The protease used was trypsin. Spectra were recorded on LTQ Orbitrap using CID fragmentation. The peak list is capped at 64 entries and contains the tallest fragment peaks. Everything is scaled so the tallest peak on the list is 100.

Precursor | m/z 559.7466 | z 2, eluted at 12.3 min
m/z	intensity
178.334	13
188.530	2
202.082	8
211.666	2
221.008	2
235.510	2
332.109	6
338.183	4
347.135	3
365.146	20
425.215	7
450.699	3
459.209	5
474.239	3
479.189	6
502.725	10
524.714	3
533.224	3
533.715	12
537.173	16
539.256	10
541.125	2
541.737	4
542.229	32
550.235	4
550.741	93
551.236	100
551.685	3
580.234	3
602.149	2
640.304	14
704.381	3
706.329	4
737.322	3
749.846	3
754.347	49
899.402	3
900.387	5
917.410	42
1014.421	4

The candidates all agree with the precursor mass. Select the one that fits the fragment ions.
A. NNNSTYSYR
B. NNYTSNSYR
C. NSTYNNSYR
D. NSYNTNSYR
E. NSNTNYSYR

The answer is D.

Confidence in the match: 99%
Fragment annotation:
b2	202.082
y2	338.183
b3-H2O	347.135
b3	365.146
y3	425.215
y7-NH3++	450.699
y7++	459.209
b4	479.189
y8++	502.725
y4	539.256
p-H2O++	550.741
p-NH3++	551.236
b5	580.234
y5	640.304
y6-NH3	737.322
y6	754.347
y7-H2O	899.402
y7-NH3	900.387
y7	917.410